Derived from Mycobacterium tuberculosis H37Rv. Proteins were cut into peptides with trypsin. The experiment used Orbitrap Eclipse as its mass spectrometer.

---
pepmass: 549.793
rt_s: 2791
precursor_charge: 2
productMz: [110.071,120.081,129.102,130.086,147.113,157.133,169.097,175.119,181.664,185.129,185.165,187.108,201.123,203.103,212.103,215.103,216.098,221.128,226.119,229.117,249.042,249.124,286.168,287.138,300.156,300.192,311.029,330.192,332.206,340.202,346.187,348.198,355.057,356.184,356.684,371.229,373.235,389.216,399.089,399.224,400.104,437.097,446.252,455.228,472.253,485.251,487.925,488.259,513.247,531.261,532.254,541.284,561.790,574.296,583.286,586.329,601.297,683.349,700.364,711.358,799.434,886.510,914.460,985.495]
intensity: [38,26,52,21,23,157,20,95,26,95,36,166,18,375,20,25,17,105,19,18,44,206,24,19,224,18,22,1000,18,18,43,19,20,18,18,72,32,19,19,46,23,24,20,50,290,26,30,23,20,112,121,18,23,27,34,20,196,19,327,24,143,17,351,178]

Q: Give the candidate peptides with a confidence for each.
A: IADVVEPAER
Posterior probability: 99%

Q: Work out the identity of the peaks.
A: 157.13 (a2), 169.10 (internal PA), 175.12 (y1), 185.13 (b2), 187.11 (internal DV-CO), 201.12 (internal VE-CO), 215.10 (internal DV), 229.12 (internal VE), 287.14 (y2-NH3), 300.16 (b3), 371.23 (a4), 399.22 (b4), 455.23 (y4-NH3), 472.25 (y4), 541.28 (p-NH3++), 583.29 (y5-H2O), 601.30 (y5), 700.36 (y6), 799.43 (y7), 914.46 (y8), 985.50 (y9)

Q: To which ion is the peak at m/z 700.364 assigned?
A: For m/z 700.364, the assignment is y6: the last 6 residues (VEPAER), charge 1+.

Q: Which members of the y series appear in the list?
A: y1, y4, y5, y6, y7, y8 and y9.

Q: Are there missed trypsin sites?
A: Missed sites: 0.

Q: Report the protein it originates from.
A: Uncharacterized HTH-type transcriptional regulator Rv1255c (Rv1255c, P9WMD5), residues 81 to 90.